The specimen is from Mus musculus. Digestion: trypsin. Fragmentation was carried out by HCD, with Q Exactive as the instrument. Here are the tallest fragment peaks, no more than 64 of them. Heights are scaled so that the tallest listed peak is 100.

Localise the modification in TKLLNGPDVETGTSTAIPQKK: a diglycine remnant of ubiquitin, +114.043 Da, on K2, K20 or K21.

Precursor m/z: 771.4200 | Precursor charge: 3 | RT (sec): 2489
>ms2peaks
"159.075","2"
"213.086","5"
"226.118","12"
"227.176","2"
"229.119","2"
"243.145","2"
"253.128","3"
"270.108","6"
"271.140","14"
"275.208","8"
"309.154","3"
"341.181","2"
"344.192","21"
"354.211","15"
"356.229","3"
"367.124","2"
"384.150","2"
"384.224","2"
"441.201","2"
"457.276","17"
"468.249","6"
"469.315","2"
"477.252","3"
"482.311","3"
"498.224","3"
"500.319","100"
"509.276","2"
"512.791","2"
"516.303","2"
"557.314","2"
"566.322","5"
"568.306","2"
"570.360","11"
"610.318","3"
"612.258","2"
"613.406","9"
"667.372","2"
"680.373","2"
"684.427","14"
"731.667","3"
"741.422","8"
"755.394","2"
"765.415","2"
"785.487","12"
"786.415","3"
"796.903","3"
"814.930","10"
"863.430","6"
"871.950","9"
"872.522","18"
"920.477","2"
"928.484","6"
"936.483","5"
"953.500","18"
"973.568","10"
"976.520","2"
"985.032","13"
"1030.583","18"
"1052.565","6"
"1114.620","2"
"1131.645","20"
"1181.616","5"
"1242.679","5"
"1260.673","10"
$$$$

K2 is the modified position, so the peptide reads TK[+114.0429]LLNGPDVETGTSTAIPQKK. Modification at K2 explains b2 at 344.192, y4 at 500.319 and y11 at 1131.645; modification at K20 does not. A fit to b2 at 344.192, y4 at 500.319 and y11 at 1131.645 is obtained with K2 and not with K21.

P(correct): 99%
Labelled peaks:
* 275.21 = y2
* 500.32 = y4
* 613.41 = y5
* 684.43 = y6
* 785.49 = y7
* 872.52 = y8
* 973.57 = y9
* 1030.58 = y10
* 1131.65 = y11
* 566.32 = y11 2+
* 1260.67 = y12
* 680.37 = y13 2+
* 786.42 = y15 2+
* 814.93 = y16 2+
* 871.95 = y17 2+
* 928.48 = y18 2+
* 985.03 = y19 2+
* 344.19 = b2
* 457.28 = b3
* 570.36 = b4
* 741.42 = b6
* 953.50 = b8
* 477.25 = b8 2+
* 1052.57 = b9
* 1181.62 = b10
* 482.31 = y4-H2O
* 1114.62 = y11-NH3
* 557.31 = y11-H2O 2+
* 1242.68 = y12-H2O
* 863.43 = y17-NH3 2+
* 976.52 = y19-NH3 2+
* 667.37 = b5-NH3
* 936.48 = b8-NH3
* 468.25 = b8-H2O 2+
* 765.42 = parent-H2O 3+
* 159.08 = internal-TG
* 213.09 = internal-PD
* 226.12 = internal-PQ
* 227.18 = internal-LL
* 229.12 = internal-VE
* 270.11 = internal-GPD
* 354.21 = internal-PQK
* 356.23 = internal-K[+114.0429]L
* 384.15 = internal-NGPD
* 441.20 = internal-PDVE
* 469.32 = internal-K[+114.0429]LL